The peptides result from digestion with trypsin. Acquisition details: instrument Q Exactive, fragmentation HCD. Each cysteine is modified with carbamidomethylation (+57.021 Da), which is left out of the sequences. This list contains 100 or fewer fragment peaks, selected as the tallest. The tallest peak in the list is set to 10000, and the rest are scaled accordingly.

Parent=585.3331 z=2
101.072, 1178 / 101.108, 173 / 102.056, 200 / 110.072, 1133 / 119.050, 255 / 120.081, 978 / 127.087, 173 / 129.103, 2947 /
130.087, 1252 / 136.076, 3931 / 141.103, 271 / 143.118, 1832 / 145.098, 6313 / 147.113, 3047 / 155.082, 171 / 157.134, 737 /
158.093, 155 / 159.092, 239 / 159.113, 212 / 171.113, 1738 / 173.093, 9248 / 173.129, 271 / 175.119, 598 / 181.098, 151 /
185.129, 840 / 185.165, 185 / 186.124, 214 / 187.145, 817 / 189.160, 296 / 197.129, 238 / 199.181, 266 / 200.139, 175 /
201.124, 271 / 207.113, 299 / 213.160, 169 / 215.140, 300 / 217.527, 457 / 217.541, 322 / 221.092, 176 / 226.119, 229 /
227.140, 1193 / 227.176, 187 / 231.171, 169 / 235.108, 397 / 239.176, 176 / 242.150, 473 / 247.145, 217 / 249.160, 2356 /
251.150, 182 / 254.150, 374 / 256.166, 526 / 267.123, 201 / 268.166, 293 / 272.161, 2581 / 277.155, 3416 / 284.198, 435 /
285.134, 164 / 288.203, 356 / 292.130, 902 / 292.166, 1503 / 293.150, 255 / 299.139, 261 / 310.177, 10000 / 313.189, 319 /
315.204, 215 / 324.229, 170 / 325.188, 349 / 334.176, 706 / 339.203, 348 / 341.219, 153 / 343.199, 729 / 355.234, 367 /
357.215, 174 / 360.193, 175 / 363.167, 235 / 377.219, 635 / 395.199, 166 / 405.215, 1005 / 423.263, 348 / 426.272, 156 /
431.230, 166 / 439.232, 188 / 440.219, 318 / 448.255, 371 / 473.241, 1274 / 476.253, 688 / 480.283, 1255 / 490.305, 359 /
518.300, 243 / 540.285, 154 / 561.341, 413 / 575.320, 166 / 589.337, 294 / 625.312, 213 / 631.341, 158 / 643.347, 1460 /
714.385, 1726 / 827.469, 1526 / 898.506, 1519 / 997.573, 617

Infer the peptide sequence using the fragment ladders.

The precursor has m/z 585.3331 and charge 2+, which gives a neutral mass of 1168.652 Da.

Take water plus a proton (19.018) as the start and read the y series from the C-terminus:
y1 147.113: +128.095 = K
y2 310.177: +163.064 = Y
y3 423.263: +113.086 = L/I
y4 480.283: +57.020 = G
y5 643.347: +163.064 = Y
y6 714.385: +71.038 = A
y7 827.469: +113.084 = L/I
y8 898.506: +71.037 = A
y9 997.573: +99.067 = V
Final y -> MH+: 172.09 = a mass that would fit A + T

b ladder, read from the N-terminal end, beginning with a proton (1.007):
b2 173.093: +172.086 = a mass that would fit A + T
b3 272.161: +99.068 = V
b4 343.199: +71.038 = A

That gives (172.086 Da)VALAYGLYK; these steps do not settle the rest. I and L are not distinguished.

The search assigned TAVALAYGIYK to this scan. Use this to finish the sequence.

Gap 172.086 -> TA (172.085)
Total: 1168.649 Da calculated, 1168.652 Da from the precursor.

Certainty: near certain, 99%
Labelled peaks: 101.11 Imm-K, 129.10 y1-H2O+, 130.09 y1-NH3+, 136.08 Imm-Y, 143.12 int. AV-CO, 145.10 a2+, 147.11 y1+, 155.08 b2-H2O+, 157.13 int. AL-CO, 171.11 int. AV, 173.09 b2+, 185.13 int. AL, 207.11 int. AY-CO, 221.09 int. YG, 235.11 int. AY, 242.15 int. AVA, 249.16 int. IY-CO, 254.15 b3-H2O+, 256.17 int. ALA, 272.16 b3+, 277.16 int. IY, 284.20 int. VAL, 292.13 int. AYG, 292.17 y2-H2O+, 293.15 y2-NH3+, 310.18 y2+, 315.20 a4+, 325.19 b4-H2O+, 334.18 int. YGI, 343.20 b4+, 355.23 int. AVAL, 405.22 int. LAYG, 423.26 y3+, 480.28 y4+, 643.35 y5+, 714.39 y6+, 827.47 y7+, 898.51 y8+, 997.57 y9+